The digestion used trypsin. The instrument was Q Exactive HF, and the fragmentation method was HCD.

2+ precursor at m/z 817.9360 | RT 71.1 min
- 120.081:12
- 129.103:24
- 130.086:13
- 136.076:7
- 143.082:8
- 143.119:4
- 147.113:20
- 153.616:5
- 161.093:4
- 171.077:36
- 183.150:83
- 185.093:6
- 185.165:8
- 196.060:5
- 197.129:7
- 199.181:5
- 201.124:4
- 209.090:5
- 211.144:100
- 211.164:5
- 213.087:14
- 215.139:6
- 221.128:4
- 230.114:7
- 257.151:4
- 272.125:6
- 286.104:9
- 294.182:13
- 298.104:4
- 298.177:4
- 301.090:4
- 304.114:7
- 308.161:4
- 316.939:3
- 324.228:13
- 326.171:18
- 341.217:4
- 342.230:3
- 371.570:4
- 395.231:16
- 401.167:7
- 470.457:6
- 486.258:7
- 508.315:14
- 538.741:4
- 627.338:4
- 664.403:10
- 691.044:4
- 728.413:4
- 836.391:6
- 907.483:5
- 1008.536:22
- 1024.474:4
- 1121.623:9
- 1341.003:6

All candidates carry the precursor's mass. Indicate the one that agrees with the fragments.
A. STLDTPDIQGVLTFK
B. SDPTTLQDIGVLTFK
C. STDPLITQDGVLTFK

It's C: STDPLITQDGVLTFK. The number of matched b and y ions is 5 for A, 6 for B and 11 for C.

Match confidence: 0.99
Assigned peaks:
147.113	y1
294.182	y2
395.231	y3
508.315	y4
664.403	y6
907.483	y8
1008.536	y9
1121.623	y10
304.114	b3
401.167	b4
627.338	b6
129.103	y1-H2O
130.086	y1-NH3
171.077	b2-H2O
286.104	b3-H2O
161.093	a2
272.125	internal DGV
324.228	internal PLI
326.171	internal DPL
120.081	imm(F)